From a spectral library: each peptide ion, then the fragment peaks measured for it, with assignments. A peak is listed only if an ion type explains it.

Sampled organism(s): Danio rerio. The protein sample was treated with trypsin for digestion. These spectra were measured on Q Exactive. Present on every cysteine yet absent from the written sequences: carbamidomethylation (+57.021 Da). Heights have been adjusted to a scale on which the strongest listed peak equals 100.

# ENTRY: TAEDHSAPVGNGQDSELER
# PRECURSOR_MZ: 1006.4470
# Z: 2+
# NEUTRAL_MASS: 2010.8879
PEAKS
> 175.1178/21.92 "y1"
> 417.2428/7.22 "y3"
> 526.2242/23.39 "a5"
> 554.2175/15.52 "b5"
> 623.2419/9.38 "b6-18"
> 633.3134/18.78 "y5"
> 641.2515/26.69 "b6"
> 684.2930/6.54 "a7"
> 694.2787/23.38 "b7-18"
> 712.2752/21.43 "b7"
> 748.3324/6.61 "y6"
> 798.3695/11.57 "y15^2"
> 933.4198/11.34 "y8"
> 965.4283/11.26 "b10"
> 997.4376/17.36 "precursor-18^2"
> 1079.4596/6.92 "b11"
> 1104.4932/25.98 "y10"
> 1283.5664/6.36 "y12-17"
> 1300.6093/100.00 "y12"
> 1371.6454/25.53 "y13"
> 1458.6831/32.36 "y14"
//
Chance of being right: 99%

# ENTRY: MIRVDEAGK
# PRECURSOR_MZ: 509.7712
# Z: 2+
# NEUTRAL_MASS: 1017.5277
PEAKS
> 72.0812/18.52 "immonium V"
> 84.0446/10.66 "immonium E-18"
> 84.0811/46.29 "immonium K-17"
> 86.0967/21.01 "immonium L/I"
> 88.0396/6.20 "immonium D"
> 101.1073/4.32 "immonium K"
> 102.0550/13.17 "immonium E"
> 104.0529/7.09 "immonium M"
> 129.1020/59.33 "y1-18"
> 130.0859/28.47 "y1-17"
> 147.1123/48.80 "y1"
> 173.0911/8.88 "EA-28 internal"
> 186.1229/11.83 "y2-18"
> 187.1071/100.00 "y2-17"
> 201.0859/7.21 "EA internal"
> 204.1336/29.49 "y2"
> 215.1021/21.44 "VD internal"
> 217.1360/12.21 "a2"
> 275.1707/16.53 "y3"
> 386.2033/5.32 "y4-18"
> 404.2147/5.65 "y4"
> 615.3261/27.37 "b5"
> 716.3757/5.81 "a6"
> 744.3665/25.76 "b6"
> 787.4155/8.17 "a7"
> 815.4056/13.49 "b7"
> 844.4344/6.79 "a8"
> 872.4264/15.72 "b8"
//
Chance of being right: 99%

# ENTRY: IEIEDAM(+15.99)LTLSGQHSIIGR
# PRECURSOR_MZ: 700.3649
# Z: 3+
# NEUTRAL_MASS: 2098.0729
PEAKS
> 175.1184/47.74 "y1"
> 215.1385/100.00 "a2"
> 232.1393/14.75 "y2"
> 243.1326/71.61 "b2"
> 458.3037/14.35 "y4"
> 545.3439/20.29 "y5"
> 867.4771/15.99 "y8"
> 954.5138/64.93 "y9"
> 1067.5929/29.04 "y10"
> 1168.6559/20.45 "y11"
> 1281.7434/22.70 "y12"
//
Chance of being right: 99%

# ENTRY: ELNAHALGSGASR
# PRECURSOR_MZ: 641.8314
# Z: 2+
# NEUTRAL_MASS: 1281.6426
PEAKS
> 102.0551/15.62 "a1"
> 110.0714/85.96 "immonium H"
> 158.0923/14.49 "y1-17"
> 175.1187/58.73 "y1"
> 185.1283/12.17 "AL internal"
> 209.1024/19.71 "AH internal"
> 215.1383/29.32 "a2"
> 243.1334/16.48 "b2"
> 339.1632/29.21 "b3-18"
> 340.1472/14.43 "b3-17"
> 357.1770/18.03 "b3"
> 428.2235/42.49 "y9^2"
> 463.7412/17.47 "y10^2"
> 520.7711/11.91 "y11^2"
> 534.2598/45.33 "y6"
> 537.2777/12.58 "a5"
> 547.2604/11.20 "b5-18"
> 565.2726/16.78 "b5"
> 632.8244/41.93 "precursor-18^2"
> 636.3110/13.48 "b6"
> 647.3470/62.26 "y7"
> 718.3832/100.00 "y8"
> 855.4423/49.74 "y9"
> 926.4692/13.93 "y10"
> 1040.5210/18.41 "y11"
//
Chance of being right: 99%

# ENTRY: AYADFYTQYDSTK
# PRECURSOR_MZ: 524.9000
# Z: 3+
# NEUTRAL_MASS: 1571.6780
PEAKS
> 120.0807/35.47 "immonium F"
> 129.1021/15.20 "y1-18"
> 130.0862/7.36 "y1-17"
> 136.0754/100.00 "immonium Y"
> 147.1124/13.07 "y1"
> 207.1122/30.18 "a2"
> 235.1067/15.87 "b2"
> 248.1597/4.90 "y2"
> 334.1383/5.70 "ADF internal"
> 335.1916/10.68 "y3"
> 350.1330/5.55 "YAD internal"
> 421.1702/4.51 "b4"
> 450.2181/8.74 "y4"
> 613.2804/15.87 "y5"
> 724.3120/9.40 "y6-17"
> 741.3377/5.65 "y6"
> 842.3853/9.52 "y7"
//
Chance of being right: 99%

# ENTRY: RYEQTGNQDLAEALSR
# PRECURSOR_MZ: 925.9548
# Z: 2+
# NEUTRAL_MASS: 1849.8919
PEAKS
> 136.0752/11.21 "immonium Y"
> 157.1077/6.78 "y1-18"
> 158.0922/8.71 "y1-17"
> 175.1186/30.54 "y1"
> 185.1285/6.24 "LA internal"
> 201.1228/12.58 "LS internal"
> 229.1173/8.88 "DL internal"
> 245.1231/6.97 "y2-17"
> 358.2078/6.34 "y3-17"
> 446.2704/21.18 "y4"
> 449.2115/8.60 "b3"
> 603.2786/7.88 "b10^2"
> 646.3447/6.64 "y6"
> 759.4372/44.18 "y7"
> 916.9396/20.90 "precursor-18^2"
> 917.4387/100.00 "precursor-17^2"
> 977.4401/8.13 "b8"
> 1075.4327/9.80 "b9-17"
> 1092.4658/44.10 "b9"
> 1173.5817/7.12 "y11"
> 1205.5587/6.91 "b10"
> 1402.6779/6.37 "y13"
> 1405.6288/15.69 "b12"
> 1589.7301/6.87 "b14"
//
Chance of being right: 99%